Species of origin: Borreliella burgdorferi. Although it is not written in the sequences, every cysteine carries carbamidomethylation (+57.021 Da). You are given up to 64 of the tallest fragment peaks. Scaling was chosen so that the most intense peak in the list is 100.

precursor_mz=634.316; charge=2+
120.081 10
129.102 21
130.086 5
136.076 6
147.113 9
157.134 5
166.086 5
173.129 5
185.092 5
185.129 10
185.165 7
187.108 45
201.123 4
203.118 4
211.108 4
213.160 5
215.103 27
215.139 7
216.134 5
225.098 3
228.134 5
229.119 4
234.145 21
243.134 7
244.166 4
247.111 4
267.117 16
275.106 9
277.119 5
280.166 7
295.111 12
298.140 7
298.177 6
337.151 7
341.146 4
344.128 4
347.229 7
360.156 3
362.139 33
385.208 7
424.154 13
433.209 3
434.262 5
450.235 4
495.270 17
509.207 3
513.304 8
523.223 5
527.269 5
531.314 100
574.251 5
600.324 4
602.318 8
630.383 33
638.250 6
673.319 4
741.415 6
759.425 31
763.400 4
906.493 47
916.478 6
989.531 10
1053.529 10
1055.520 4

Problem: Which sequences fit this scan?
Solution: DVM[Oxidation]FEVPSISK [0.99]

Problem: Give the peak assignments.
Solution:
531.314  y5+
906.493  y8+
187.108  a2+
630.383  y6+
362.139  b3+
759.425  y7+
215.103  b2+
129.102  y1-H2O+
234.145  y2+
495.270  y9-CH4SO++
267.117  internal M[Oxidation]F-CO
424.154  internal M[Oxidation]FE
295.111  internal M[Oxidation]F
120.081  Imm-F
989.531  y9-CH4SO+
1053.529  y9+
147.113  y1+
602.318  prec-CH4SO++
513.304  y5-H2O+
385.208  internal PSIS
347.229  y3+
280.166  internal PSI-H2O
298.140  b3-CH4SO+
741.415  y7-H2O+
638.250  b5+
298.177  internal PSI
173.129  internal SI-CO
277.119  internal FE
434.262  y4+
574.251  b5-CH4SO+
216.134  y2-H2O+
523.223  internal VM[Oxidation]FE
527.269  y9++
185.092  internal PS
130.086  y1-NH3+
344.128  b3-H2O+
673.319  b6-CH4SO+
229.119  internal EV
201.123  internal SI
247.111  internal VM[Oxidation]
211.108  internal EV-H2O
509.207  b4+